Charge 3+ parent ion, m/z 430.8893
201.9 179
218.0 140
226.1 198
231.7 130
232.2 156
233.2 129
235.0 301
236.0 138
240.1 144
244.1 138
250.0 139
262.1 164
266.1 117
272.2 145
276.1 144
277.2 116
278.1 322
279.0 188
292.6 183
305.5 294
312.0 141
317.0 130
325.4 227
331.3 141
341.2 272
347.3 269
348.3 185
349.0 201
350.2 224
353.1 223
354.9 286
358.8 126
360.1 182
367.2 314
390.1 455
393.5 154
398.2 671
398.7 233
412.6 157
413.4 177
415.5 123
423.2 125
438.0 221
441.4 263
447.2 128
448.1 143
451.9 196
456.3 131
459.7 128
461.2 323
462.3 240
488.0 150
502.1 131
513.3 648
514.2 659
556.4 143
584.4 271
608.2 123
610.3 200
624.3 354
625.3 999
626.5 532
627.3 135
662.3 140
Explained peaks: 262.1 = y2 +DK, 390.1 = y3 +Q, 584.4 = y5 +HG, 398.2 = b4, 513.3 = b5 +D, 341.2 = b3 or y6++, 447.2 = y4 or y8++, 610.3 = b6 or y11++
Peptide call: ALRGDPPHGQDK (98%)
Modified residues: none
Theoretical neutral mass: 1289.6476 Da
Mass error: -1.2 ppm
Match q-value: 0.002
Measured neutral mass: 1289.646 Da
Specificity: one end was not made by the enzyme
Residues whose order the peaks leave open: A1-G4, H8-G9, D11-K12

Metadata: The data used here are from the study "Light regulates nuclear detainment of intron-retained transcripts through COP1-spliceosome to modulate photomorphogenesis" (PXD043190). Sample organism: Arabidopsis thaliana. Sample conditions: genotype: DCS6 overexpression (YFP tag); treatment: immunoprecipitation bait DCS6 (YFP tag). Peptides were produced with trypsin as the protease. Peptides were fragmented with HCD and the spectra were recorded on Orbitrap Fusion. MS2 resolution: low (0.5 m/z tolerance).